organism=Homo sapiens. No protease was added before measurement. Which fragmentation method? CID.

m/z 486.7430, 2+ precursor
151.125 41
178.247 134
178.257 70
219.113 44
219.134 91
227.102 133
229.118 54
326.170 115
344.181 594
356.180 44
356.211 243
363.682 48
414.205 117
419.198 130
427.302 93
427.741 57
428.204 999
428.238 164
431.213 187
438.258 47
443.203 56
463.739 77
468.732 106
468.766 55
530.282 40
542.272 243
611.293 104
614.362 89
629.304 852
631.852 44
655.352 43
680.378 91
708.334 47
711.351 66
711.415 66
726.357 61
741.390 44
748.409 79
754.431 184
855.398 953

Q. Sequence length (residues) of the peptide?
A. The peptide is 9 residues long.

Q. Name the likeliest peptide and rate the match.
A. FASHVSPEV (high)

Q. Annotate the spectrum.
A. 219.113 b2 | 227.102 int(PE) | 229.118 y2-H2O | 326.170 y3-H2O | 344.181 y3 | 363.682 b7²⁺ | 419.198 b8-H2O²⁺ | 428.204 b8²⁺ | 431.213 y4 | 443.203 b4 | 530.282 y5 | 542.272 b5 | 611.293 b6-H2O | 629.304 b6 | 726.357 b7 | 855.398 b8

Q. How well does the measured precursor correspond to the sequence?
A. We calculate m/z 486.7429, so the error is +0.2 ppm.

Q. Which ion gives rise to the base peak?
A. m/z 428.204 is b8²⁺: the first 8 residues (FASHVSPE), charge 2+.